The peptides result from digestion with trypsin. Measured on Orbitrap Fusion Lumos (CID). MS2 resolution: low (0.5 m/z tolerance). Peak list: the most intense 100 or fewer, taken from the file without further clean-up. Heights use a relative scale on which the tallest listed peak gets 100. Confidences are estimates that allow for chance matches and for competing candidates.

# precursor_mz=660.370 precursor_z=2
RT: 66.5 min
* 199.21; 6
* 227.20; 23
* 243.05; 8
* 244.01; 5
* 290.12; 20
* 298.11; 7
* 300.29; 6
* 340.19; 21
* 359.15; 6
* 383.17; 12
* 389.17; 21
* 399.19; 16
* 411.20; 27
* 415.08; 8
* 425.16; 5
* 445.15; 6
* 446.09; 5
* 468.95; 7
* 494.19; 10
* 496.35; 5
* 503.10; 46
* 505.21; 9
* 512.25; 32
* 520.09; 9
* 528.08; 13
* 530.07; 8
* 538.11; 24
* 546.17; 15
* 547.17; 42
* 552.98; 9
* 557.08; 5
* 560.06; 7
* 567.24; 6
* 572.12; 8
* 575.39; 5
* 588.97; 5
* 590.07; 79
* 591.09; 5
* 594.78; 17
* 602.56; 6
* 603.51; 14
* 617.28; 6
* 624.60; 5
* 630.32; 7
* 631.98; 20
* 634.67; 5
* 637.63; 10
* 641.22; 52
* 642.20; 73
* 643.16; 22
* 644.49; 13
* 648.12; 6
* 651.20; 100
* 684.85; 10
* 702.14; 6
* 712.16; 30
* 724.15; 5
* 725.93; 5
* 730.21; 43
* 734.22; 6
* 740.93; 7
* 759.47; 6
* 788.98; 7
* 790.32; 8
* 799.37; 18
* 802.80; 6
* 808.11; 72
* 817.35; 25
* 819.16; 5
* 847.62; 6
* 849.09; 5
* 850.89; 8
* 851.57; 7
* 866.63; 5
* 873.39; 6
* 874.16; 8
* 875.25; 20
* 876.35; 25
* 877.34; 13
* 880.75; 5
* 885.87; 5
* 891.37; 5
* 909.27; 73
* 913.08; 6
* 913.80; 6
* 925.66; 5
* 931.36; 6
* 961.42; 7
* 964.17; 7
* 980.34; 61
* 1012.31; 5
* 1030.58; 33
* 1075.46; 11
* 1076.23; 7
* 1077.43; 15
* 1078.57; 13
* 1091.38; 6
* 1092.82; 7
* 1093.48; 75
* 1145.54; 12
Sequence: IIIATFASNVDR, secure
Modifications: none
Chemical formula: C59H98N16O18
Calculated mass: 1318.7245 Da
Intensity explained: 58%
Bonds covered: 9 of 11
Annotation: 199.21 a_2, 227.20 b_2, 290.12 y_2, 340.19 b_3, 383.17 a_4, 389.17 y_3, 411.20 b_4, 494.19 b_5-H2O, 503.10 y_4, 512.25 b_5, 547.17 y_10++, 572.12 y_5-H2O, 590.07 y_5, 591.09 y_5 13C, 641.22 b_6-H2O, 651.20 parent-H2O++, 730.21 b_7, 790.32 y_7-H2O, 799.37 b_8-H2O, 808.11 y_7, 817.35 b_8, 891.37 y_8-H2O, 909.27 y_8, 931.36 b_9, 980.34 y_9, 1030.58 b_10, 1075.46 y_10-H2O, 1093.48 y_10, 1145.54 b_11